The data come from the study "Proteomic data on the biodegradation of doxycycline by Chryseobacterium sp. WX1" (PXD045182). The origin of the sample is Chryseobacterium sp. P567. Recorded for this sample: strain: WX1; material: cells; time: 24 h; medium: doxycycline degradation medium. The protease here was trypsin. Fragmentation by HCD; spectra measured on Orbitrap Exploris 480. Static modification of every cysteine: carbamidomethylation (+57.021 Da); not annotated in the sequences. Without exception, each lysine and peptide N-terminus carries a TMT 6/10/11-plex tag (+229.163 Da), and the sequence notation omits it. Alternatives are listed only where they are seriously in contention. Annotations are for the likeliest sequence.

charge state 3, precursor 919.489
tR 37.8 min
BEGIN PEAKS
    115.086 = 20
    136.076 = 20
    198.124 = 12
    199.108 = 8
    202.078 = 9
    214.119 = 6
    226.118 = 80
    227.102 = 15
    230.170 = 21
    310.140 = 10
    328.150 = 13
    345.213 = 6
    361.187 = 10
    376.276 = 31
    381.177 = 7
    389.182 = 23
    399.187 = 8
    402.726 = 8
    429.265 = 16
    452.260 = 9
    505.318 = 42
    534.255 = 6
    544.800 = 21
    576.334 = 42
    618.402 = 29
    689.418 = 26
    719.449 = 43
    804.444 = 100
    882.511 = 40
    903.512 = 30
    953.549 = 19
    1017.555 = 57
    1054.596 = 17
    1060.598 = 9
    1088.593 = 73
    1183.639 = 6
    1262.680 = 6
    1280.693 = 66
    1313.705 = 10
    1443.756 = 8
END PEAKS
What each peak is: 376.276 = y(1), 505.318 = y(2), 618.402 = y(3), 719.449 = y(4), 882.511 = y(5), 953.549 = y(6), 1054.596 = y(7), 1183.639 = y(8), 1280.693 = y(9), 1443.756 = y(10), 429.265 = b(3), 576.334 = b(4), 689.418 = b(5), 804.444 = b(6), 903.512 = b(7), 1017.555 = b(8), 1088.593 = b(9), 1313.705 = b(11), 1262.680 = y(9)-18, 1060.598 = a(9), 198.124 = int(PQ-28), 199.108 = int(PE-28), 214.119 = int(VN), 226.118 = int(PQ), 227.102 = int(PE), 310.140 = int(PET-18), 328.150 = int(PET), 389.182 = int(PQY), 399.187 = int(PETA), 136.076 = imm Y, 230.170 = whole tag
Candidate: AGAFIDVNAPQYPETAYTIEK
Confidence in the match: almost certain, 99%
Chemical formula: C121[13C]8H196N26[15N]2O38 | Theoretical neutral mass: 2755.4474 Da | Intensity explained: 90% | Bond coverage: 17 of 20 | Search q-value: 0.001 | Source protein: Gliding motility-associated C-terminal domain-containing protein (EU348_08520, A0A411DLP8) | Residues: 40-60